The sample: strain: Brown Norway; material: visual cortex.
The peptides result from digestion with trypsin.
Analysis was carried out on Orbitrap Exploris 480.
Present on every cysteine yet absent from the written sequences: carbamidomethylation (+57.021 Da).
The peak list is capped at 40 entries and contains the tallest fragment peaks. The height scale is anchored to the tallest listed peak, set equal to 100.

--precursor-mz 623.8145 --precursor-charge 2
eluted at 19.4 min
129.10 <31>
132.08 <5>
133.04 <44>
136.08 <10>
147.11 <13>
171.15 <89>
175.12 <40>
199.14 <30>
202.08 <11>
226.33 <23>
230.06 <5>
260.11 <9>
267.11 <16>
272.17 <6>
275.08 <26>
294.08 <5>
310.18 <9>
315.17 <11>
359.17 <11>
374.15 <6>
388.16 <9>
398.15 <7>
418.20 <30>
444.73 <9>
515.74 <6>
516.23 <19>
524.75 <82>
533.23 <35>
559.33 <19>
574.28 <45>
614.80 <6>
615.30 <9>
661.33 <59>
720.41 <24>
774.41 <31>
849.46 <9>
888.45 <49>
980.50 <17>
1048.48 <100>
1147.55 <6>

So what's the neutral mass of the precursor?
Result 1245.614 Da; calc: (m/z − 1.00728) × 2.

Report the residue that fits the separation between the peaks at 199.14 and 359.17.
The residue matching the gap of 160.03 is cysteine (C) with carbamidomethylation, residue mass 160.03.

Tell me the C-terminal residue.
Arginine, R.

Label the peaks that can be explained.
y(1) +R = 175.12, y(3) +NE = 418.20, y(4) +D = 533.23, y(5) +K = 661.33, y(6) +L = 774.41, y(7) +N = 888.45, y(7) 2+ = 444.73, y(8) +C = 1048.48, y(8) 2+ = 524.75, y(9) +V = 1147.55, y(9) 2+ = 574.28, b(2) +VV = 199.14, b(3) +C = 359.17, y(8)-H2O 2+ = 515.74, y(8)-NH3 2+ = 516.23, a(2) = 171.15, parent-NH3 2+ = 615.30, int(VC) = 260.11, int(CN) = 275.08, int(VCN) = 374.15, int(CNL) = 388.16, imm(C(cam)) = 133.04

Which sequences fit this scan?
{"VVCNLKDNER": "99%"}

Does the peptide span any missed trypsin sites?
Missed cleavage count: 1; located after K6.

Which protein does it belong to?
Thioredoxin reductase 1, cytoplasmic (Txnrd1, A6IFH4), residues 539 to 548.